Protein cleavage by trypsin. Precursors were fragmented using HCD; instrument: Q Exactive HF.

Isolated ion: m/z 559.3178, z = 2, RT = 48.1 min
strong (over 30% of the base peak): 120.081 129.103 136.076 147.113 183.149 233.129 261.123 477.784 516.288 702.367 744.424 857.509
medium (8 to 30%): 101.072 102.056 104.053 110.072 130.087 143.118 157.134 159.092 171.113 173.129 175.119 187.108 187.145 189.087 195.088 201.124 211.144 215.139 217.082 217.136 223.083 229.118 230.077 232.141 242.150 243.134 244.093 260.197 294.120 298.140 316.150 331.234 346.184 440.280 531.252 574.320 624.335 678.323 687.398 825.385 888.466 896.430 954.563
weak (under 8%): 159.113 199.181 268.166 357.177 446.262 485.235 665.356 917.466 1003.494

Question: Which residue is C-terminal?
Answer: Lysine (K).

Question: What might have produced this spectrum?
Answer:
* YPLGLQDAIK (99%)

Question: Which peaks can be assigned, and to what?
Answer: imm. Q 101.07, y1-H2O 129.10, y1-NH3 130.09, imm. Y 136.08, y1 147.11, a2 233.13, y2 260.20, b2 261.12, int. PLG 268.17, y3 331.23, int. LQD 357.18, y4 446.26, y9++ 477.78, y5 574.32, int. PLGLQD 624.34, y6 687.40, y7 744.42, y8 857.51, y9 954.56

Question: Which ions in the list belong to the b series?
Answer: b2.

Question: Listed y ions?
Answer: y1, y2, y3, y4, y5, y6, y7, y8 and y9.